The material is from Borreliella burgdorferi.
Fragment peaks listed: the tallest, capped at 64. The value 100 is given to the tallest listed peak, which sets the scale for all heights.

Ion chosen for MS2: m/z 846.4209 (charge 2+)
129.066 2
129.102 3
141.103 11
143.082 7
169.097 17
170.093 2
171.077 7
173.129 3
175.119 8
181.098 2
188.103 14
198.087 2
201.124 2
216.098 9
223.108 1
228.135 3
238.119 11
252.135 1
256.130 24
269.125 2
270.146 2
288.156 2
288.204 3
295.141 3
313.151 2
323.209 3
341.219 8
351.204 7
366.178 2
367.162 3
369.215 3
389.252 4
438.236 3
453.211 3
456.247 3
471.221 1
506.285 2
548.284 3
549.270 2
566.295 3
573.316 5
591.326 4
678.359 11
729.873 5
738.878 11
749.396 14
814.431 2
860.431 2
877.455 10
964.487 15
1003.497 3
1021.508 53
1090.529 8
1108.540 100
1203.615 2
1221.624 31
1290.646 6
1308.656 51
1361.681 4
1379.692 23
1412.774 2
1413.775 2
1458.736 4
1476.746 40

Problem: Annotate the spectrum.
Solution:
* 175.119 = y(1)
* 288.204 = y(2)
* 389.252 = y(3)
* 591.326 = y(4)
* 678.359 = y(5)
* 749.396 = y(6)
* 877.455 = y(7)
* 964.487 = y(8)
* 1021.508 = y(9)
* 1108.540 = y(10)
* 1221.624 = y(11)
* 1308.656 = y(12)
* 1379.692 = y(13)
* 1476.746 = y(14)
* 738.878 = y(14)++
* 216.098 = b(2)
* 313.151 = b(3)
* 471.221 = b(5)
* 573.316 = y(4)-H2O
* 860.431 = y(7)-NH3
* 1003.497 = y(9)-H2O
* 1090.529 = y(10)-H2O
* 1203.615 = y(11)-H2O
* 1290.646 = y(12)-H2O
* 1361.681 = y(13)-H2O
* 1458.736 = y(14)-H2O
* 729.873 = y(14)-H2O++
* 198.087 = b(2)-H2O
* 295.141 = b(3)-H2O
* 366.178 = b(4)-H2O
* 367.162 = b(4)-NH3
* 453.211 = b(5)-H2O
* 566.295 = b(6)-H2O
* 188.103 = a(2)
* 141.103 = int PA-CO
* 169.097 = int PA
* 173.129 = int SL-CO
* 201.124 = int SL
* 238.119 = int PAS-H2O
* 252.135 = int TPA-H2O
* 256.130 = int PAS
* 270.146 = int TPA
* 288.156 = int SLS
* 369.215 = int PASL
* 456.247 = int PASLS

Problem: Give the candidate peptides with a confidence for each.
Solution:
  NTPASLSGSQASW(ox)TLR (prob. 0.99)

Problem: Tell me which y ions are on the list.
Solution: y1, y2, y3, y4, y5, y6, y7, y8, y9, y10, y11, y12, y13 and y14.

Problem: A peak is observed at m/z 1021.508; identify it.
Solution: It is y(9) at m/z 1021.508: the last 9 residues (GSQASWTLR), charge 1+.

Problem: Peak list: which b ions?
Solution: b2, b3 and b5.

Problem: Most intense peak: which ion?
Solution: You are looking at y(10) at m/z 1108.540, which corresponds to the last 10 residues (SGSQASWTLR), charge 1+.